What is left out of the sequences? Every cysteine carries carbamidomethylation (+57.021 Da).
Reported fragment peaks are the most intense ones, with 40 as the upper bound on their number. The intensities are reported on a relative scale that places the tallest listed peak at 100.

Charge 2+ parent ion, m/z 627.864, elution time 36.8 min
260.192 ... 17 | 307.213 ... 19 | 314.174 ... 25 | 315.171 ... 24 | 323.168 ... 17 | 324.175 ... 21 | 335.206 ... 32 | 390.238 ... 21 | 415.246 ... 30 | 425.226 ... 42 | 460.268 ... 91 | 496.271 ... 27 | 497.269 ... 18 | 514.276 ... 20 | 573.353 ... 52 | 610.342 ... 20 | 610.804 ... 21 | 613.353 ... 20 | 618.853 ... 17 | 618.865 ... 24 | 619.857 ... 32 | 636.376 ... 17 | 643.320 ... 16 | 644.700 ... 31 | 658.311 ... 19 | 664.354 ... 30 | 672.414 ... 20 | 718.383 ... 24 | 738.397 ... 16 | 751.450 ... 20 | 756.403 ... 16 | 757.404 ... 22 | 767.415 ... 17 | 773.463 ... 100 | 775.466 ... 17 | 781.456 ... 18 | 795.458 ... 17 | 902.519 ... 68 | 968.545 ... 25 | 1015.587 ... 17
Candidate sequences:
1. (pyro)-EKLETVIAELK | 30%
Peak labels:
260.192 ... 17 y2 | 307.213 ... 19 unassigned | 314.174 ... 25 unassigned | 315.171 ... 24 unassigned | 323.168 ... 17 unassigned | 324.175 ... 21 unassigned | 335.206 ... 32 b3-18 | 390.238 ... 21 unassigned | 415.246 ... 30 unassigned | 425.226 ... 42 b8-17(2+) | 460.268 ... 91 y4 | 496.271 ... 27 unassigned | 497.269 ... 18 unassigned | 514.276 ... 20 unassigned | 573.353 ... 52 y5 | 610.342 ... 20 unassigned | 610.804 ... 21 unassigned | 613.353 ... 20 unassigned | 618.853 ... 17 unassigned | 618.865 ... 24 prec-18(2+) | 619.857 ... 32 unassigned | 636.376 ... 17 unassigned | 643.320 ... 16 unassigned | 644.700 ... 31 unassigned | 658.311 ... 19 unassigned | 664.354 ... 30 b6-18 | 672.414 ... 20 y6 | 718.383 ... 24 unassigned | 738.397 ... 16 unassigned | 751.450 ... 20 unassigned | 756.403 ... 16 unassigned | 757.404 ... 22 unassigned | 767.415 ... 17 unassigned | 773.463 ... 100 y7 | 775.466 ... 17 unassigned | 781.456 ... 18 unassigned | 795.458 ... 17 b7 | 902.519 ... 68 y8 | 968.545 ... 25 unassigned | 1015.587 ... 17 y9

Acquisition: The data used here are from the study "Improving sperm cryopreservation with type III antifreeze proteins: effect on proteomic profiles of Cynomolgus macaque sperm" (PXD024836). Recorded for this sample: organism: Macaca fascicularis; material: sperm. The protease used was trypsin. Spectra were acquired on timsTOF Pro.